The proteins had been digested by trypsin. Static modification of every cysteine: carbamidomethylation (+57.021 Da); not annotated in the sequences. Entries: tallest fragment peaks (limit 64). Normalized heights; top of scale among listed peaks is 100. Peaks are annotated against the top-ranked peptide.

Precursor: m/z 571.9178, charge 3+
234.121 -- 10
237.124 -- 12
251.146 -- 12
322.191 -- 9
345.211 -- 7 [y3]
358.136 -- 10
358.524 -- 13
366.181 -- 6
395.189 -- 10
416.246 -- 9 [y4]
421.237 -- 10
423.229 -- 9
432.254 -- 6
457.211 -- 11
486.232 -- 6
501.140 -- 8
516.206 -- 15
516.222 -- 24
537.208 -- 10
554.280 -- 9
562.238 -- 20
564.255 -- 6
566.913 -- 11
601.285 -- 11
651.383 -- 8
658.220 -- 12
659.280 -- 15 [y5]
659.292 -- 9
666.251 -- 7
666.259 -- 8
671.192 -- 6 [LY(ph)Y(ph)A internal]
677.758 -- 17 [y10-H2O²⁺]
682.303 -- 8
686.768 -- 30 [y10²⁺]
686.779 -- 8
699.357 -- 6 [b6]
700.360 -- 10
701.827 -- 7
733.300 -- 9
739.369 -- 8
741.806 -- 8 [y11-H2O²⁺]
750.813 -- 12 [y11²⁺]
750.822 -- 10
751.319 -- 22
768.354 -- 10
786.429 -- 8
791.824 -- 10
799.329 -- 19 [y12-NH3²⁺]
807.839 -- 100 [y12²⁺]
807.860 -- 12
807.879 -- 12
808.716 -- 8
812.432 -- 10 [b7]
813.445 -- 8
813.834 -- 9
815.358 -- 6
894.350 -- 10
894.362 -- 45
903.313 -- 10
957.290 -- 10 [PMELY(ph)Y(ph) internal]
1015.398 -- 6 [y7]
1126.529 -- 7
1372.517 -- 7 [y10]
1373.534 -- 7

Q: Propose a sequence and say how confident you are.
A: VNKPMELY(ph)Y(ph)APTK (confidence 99%)